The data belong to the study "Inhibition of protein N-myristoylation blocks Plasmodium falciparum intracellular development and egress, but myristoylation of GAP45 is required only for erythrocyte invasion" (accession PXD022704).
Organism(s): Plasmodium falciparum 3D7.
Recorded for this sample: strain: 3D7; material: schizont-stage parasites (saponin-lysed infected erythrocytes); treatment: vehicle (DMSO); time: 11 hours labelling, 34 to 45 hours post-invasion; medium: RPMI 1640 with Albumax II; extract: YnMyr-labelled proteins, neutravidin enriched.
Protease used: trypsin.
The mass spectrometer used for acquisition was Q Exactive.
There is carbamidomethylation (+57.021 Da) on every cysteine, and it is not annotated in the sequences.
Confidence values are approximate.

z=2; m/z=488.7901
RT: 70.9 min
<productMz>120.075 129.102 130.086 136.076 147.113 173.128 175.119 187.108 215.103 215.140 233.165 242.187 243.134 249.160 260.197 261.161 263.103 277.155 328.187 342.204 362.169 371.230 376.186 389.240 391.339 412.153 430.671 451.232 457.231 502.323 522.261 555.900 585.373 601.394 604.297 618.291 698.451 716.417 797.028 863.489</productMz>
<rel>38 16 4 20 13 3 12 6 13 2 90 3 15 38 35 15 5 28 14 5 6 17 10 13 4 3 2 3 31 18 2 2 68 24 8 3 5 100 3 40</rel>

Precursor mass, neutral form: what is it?
975.566 Da, obtained as 2 × (m/z − 1.00728).

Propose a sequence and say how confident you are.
{"LFDVIELK": "99%"}

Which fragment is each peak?
129.102 = y1-H2O, 130.086 = y1-NH3, 147.113 = y1, 187.108 = int. DV-CO, 215.103 = int. DV, 215.140 = int. IE-CO, 233.165 = a2, 242.187 = y2-H2O, 243.134 = int. IE, 260.197 = y2, 261.161 = b2, 263.103 = int. FD, 328.187 = int. DVI, 342.204 = int. VIE, 362.169 = int. FDV, 371.230 = y3-H2O, 376.186 = b3, 389.240 = y3, 457.231 = int. DVIE, 502.323 = y4, 601.394 = y5, 716.417 = y6, 863.489 = y7

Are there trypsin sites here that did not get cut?
No, none.